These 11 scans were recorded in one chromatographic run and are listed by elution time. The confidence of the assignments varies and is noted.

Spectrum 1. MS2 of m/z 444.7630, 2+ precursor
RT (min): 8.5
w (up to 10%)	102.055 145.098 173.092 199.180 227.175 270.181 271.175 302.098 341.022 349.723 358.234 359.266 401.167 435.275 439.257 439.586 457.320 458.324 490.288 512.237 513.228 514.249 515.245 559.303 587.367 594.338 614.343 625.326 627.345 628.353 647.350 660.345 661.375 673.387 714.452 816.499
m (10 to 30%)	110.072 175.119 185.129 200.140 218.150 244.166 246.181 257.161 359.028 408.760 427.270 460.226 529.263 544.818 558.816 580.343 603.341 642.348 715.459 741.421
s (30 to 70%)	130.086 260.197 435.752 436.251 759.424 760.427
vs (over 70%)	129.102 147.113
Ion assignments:
immonium E: 102.06
y(1)-H2O: 129.10
y(1)-NH3: 130.09
y(1): 147.11
y(2): 246.18
y(3): 359.27
prec-H2O^2: 435.75
prec-NH3^2: 436.25
b(5)-NH3: 513.23
b(6)-H2O: 625.33
y(6): 673.39
y(7): 760.43
Candidate sequences:
- KSAENLVK, 0.85
Modifications: none; Precursor error: +4.3 ppm; Bonds covered: 5 of 7; Protein match: DNA ligase (ligA, F0RF96); Taxon: Cellulophaga lytica; Precursor neutral mass: 887.511 Da; Residues the ladder does not order: A3-N5

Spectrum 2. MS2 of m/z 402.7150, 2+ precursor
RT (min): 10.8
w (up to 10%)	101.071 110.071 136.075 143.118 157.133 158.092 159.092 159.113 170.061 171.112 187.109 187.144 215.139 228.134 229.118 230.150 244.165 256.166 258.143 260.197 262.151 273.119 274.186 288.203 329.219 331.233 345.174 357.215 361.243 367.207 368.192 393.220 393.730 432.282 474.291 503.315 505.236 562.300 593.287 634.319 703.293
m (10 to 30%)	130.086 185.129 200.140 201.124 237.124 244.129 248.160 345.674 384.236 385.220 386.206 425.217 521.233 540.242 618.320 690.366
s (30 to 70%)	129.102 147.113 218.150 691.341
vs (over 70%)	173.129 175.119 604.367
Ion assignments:
a(2): 143.12
y(1)-NH3: 158.09
b(2): 171.11
y(1): 175.12
y(2): 262.15
y(5): 521.23
y(6): 634.32
y(7): 691.34
Candidate sequences:
- IGIGSDSR, 0.80
Precursor neutral mass: 803.415 Da

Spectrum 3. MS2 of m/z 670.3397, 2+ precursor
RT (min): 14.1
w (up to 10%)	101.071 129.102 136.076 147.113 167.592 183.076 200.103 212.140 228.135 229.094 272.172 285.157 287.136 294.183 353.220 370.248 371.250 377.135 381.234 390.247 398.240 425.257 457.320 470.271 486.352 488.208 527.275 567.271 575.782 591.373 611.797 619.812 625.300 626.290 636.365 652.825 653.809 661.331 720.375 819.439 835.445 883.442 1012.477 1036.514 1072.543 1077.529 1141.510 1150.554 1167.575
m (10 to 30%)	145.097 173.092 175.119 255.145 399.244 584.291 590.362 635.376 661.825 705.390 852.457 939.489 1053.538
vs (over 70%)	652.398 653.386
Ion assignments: no ion series assigned
Candidate sequences: no confident match
Precursor neutral mass: 1338.665 Da

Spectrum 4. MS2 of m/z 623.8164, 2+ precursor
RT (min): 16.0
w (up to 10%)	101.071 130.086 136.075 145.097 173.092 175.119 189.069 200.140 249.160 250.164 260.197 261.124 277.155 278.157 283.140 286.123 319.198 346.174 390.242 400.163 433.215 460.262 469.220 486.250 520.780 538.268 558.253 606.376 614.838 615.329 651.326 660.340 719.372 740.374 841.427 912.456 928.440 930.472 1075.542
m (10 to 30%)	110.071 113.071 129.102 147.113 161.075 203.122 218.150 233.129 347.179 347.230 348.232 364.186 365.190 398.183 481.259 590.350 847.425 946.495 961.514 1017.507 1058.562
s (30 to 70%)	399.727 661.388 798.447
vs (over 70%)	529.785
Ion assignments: no ion series assigned
Candidate sequences: not identified
Precursor neutral mass: 1245.618 Da

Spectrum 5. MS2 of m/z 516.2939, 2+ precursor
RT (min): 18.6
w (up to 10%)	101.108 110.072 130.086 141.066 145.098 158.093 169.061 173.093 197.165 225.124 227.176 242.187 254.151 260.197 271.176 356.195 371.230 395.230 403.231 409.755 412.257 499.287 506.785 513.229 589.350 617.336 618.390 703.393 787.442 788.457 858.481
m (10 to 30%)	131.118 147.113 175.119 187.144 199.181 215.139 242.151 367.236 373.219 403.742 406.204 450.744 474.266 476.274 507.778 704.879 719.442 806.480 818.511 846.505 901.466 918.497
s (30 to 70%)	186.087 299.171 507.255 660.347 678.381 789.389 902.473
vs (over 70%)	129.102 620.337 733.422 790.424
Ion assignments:
a(2): 158.09
b(2)-NH3: 169.06
y(1): 175.12
b(2): 186.09
a(3): 271.18
b(3): 299.17
b(4)-NH3: 395.23
y(4): 406.20
b(4): 412.26
y(5): 507.26
prec-NH3^2: 507.78
y(6): 620.34
y(7): 733.42
y(8): 846.51
Candidate sequences:
- ANIIITGSSR, 0.90
Modifications: none; Precursor error: -3.7 ppm; Bonds covered: 6 of 9; Protein match: Short-chain dehydrogenase/reductase SDR (Celly_2074, F0REC0); Taxon: Cellulophaga lytica; Precursor neutral mass: 1030.573 Da; Residues the ladder does not order: A1-N2, G7-S9

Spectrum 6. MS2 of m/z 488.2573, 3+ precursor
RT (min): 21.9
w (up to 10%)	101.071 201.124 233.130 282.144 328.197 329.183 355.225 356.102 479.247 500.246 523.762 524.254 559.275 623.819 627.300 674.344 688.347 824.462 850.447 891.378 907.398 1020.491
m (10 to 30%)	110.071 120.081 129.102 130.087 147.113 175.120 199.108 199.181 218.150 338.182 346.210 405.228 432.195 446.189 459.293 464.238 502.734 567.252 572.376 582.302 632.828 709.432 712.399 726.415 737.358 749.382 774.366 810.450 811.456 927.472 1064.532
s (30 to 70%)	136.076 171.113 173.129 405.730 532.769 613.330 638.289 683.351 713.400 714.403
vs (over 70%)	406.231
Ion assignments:
immonium Y: 136.08
y(1): 175.12
y(2): 338.18
b(5): 500.25
y(4): 567.25
y(10)^2: 582.30
b(6): 613.33
y(5): 638.29
b(7): 726.42
y(6): 737.36
y(7): 850.45
Candidate sequences:
- NKGEALLVANDYR, 0.90
Modifications: none; Precursor error: -5.1 ppm; Bonds covered: 8 of 12; Protein match: Sortilin N-terminal domain-containing protein (Celly_2529, F0RIK2); Taxon: Cellulophaga lytica; Precursor neutral mass: 1461.750 Da; Residues the ladder does not order: N1-G3, E4-A5, N10-D11

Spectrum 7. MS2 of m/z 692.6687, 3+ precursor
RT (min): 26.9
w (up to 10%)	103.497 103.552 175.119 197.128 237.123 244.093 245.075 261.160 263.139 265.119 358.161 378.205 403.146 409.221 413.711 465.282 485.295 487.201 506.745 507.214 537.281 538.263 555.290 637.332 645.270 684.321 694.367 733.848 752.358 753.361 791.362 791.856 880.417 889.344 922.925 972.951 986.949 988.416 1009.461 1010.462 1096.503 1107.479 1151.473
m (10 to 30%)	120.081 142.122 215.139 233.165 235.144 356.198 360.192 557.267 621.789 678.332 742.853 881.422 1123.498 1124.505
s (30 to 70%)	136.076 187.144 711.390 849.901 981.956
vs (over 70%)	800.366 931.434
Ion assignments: no ion series assigned
Candidate sequences: unidentified
Precursor neutral mass: 2074.984 Da

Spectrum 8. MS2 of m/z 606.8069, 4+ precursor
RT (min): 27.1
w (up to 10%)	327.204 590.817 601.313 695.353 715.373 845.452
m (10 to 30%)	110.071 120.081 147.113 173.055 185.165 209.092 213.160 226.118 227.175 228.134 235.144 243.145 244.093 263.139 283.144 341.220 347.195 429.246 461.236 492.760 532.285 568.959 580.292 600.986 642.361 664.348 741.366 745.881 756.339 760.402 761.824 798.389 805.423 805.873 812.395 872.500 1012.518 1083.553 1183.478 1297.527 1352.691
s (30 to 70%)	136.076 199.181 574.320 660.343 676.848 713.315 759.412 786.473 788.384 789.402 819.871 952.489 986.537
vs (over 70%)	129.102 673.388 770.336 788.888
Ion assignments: no ion series assigned
Candidate sequences: unidentified
Precursor neutral mass: 2423.198 Da

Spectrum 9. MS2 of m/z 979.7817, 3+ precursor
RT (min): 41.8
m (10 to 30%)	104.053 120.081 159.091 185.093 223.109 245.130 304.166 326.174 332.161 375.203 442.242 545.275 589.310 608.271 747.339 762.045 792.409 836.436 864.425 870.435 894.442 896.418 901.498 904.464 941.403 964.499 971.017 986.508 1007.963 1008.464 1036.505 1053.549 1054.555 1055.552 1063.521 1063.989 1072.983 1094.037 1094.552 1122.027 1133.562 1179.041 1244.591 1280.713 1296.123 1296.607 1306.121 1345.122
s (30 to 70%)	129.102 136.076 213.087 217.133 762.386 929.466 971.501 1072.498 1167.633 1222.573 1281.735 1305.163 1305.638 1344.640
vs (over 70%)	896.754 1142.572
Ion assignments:
immonium M: 104.05
immonium F: 120.08
y(1)-H2O: 129.10
immonium Y: 136.08
a(2): 223.11
y(10)-H2O^2: 545.28
y(5): 608.27
y(23)^3: 896.42
y(17)^2: 1007.96
y(17)^2+i: 1008.46
y(9): 1036.51
Candidate sequences:
- YSPFSNVQMQQDYNKASEVISQMDK, 0.60
Precursor neutral mass: 2936.323 Da

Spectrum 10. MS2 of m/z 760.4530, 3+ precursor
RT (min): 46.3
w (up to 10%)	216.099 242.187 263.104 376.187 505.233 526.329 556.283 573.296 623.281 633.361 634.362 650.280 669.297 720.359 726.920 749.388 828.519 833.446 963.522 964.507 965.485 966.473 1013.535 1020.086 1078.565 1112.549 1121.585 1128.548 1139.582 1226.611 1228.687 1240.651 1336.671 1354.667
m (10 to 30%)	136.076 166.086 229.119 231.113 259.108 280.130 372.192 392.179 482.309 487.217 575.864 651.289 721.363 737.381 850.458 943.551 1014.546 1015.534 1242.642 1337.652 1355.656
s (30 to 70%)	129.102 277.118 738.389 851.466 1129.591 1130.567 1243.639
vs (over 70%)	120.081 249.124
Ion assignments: no ion series assigned
Candidate sequences: unassigned
Precursor neutral mass: 2278.337 Da

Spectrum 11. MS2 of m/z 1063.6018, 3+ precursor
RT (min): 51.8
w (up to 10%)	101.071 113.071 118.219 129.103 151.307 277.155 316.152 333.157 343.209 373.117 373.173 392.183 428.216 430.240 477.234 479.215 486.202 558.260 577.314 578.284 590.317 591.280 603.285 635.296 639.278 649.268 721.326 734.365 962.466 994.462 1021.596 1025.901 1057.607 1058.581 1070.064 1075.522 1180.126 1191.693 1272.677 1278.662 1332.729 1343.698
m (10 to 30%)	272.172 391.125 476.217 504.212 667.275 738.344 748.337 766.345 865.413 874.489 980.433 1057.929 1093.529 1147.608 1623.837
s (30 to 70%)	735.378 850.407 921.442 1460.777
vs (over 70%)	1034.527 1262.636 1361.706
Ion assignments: no ion series assigned
Candidate sequences: no peptide assigned
Precursor neutral mass: 3187.784 Da
A peptide near this m/z would explain some peaks: GM[+15.9949]SDLFVVDIIADGTFSAPR/2 at m/z 1064.02, with y(2) 272.17, y(3) 343.21, y(4) 430.24, b(6) 667.28, y(7) 735.38, b(7) 766.35, y(8) 850.41, b(8) 865.41, y(9) 921.44, b(9) 980.43, y(10) 1034.53, b(10) 1093.53, y(11) 1147.61, y(12) 1262.64, y(13) 1361.71, y(14) 1460.78

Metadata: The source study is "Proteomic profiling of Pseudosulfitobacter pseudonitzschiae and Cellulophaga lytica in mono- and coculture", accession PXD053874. The study covers Cellulophaga lytica and Pseudosulfitobacter pseudonitzschiae. Sample details: material: cells from agar colonies; medium: RMAR agar (1.2% agar). Proteolysis was carried out with trypsin. Mass spectrometer Orbitrap Exploris 480, fragmentation HCD.